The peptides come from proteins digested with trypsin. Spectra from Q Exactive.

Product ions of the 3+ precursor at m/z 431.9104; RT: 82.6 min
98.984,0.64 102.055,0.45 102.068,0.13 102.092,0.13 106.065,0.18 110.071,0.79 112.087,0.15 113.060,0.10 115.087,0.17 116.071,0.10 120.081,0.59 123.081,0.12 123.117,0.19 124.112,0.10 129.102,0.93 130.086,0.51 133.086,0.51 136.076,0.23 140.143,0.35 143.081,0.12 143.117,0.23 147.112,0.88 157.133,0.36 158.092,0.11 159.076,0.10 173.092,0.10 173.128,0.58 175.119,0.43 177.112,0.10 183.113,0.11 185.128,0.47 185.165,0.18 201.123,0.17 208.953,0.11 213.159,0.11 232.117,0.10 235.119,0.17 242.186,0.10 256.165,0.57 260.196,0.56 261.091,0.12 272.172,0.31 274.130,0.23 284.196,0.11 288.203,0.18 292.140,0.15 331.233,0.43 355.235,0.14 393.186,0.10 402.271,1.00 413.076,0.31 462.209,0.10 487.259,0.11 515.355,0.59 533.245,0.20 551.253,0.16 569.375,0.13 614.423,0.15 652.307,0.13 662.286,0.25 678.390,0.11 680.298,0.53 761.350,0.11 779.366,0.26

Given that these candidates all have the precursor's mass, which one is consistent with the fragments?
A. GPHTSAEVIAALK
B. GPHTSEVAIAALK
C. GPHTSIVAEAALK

Option A. The b and y ions that match come to 11 for A, 8 for B and 6 for C.

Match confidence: 99%
Peak identities: 147.112 [y1], 260.196 [y2], 331.233 [y3], 402.271 [y4], 515.355 [y5], 614.423 [y6], 292.140 [b3], 393.186 [b4], 551.253 [b6], 680.298 [b7], 779.366 [b8], 129.102 [y1-H2O], 130.086 [y1-NH3], 242.186 [y2-H2O], 274.130 [b3-H2O], 462.209 [b5-H2O], 533.245 [b6-H2O], 662.286 [b7-H2O], 761.350 [b8-H2O], 652.307 [a7], 256.165 [internal IAA], 284.196 [internal VIA], 355.235 [internal VIAA], 102.055 [immonium E], 110.071 [immonium H]